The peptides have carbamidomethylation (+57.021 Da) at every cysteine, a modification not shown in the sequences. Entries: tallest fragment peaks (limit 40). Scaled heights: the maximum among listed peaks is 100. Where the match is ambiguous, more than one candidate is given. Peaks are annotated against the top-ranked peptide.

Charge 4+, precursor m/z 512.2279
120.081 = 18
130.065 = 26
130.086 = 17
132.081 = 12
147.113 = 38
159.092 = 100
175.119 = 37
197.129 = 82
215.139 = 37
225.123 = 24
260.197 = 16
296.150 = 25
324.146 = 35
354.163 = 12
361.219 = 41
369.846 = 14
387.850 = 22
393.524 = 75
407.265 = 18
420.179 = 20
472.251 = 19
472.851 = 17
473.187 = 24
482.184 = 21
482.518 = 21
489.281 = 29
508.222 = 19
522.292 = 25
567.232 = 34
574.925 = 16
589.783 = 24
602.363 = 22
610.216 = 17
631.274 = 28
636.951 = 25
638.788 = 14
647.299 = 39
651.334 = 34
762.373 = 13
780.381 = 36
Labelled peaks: 159.092 [imm W]; 175.119 [y1]; 296.150 [a2]; 324.146 [b2]; 361.219 [y3]; 420.179 [b3-H2O]; 472.251 [y4-NH3]; 489.281 [y4]; 567.232 [b4]; 602.363 [y5]; 610.216 [b9 2+]; 638.788 [y11-NH3 2+]; 647.299 [y11 2+]
Rank 1: HWNEWDANQPQLQSVR with a calcium ion in place of two protons (+37.947 Da) (unlocalised), 0.90
Protein: Beta-crystallin B3 (CRYBB3, P19141)
Protein positions: 180-195
Organism: Bos taurus
Precursor neutral mass: 2044.882 Da

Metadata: The sample was prepared from Bos taurus. Laser capture microdissection of three cortical regions; soluble and insoluble fractions prepared; reduction, alkylation, Lys-C/trypsin digestion; LC-MS/MS on Q Exactive Plus. The sample: material: lens cortex (laser capture microdissected). The digestion used trypsin. Acquisition details: instrument Q Exactive Plus, fragmentation HCD.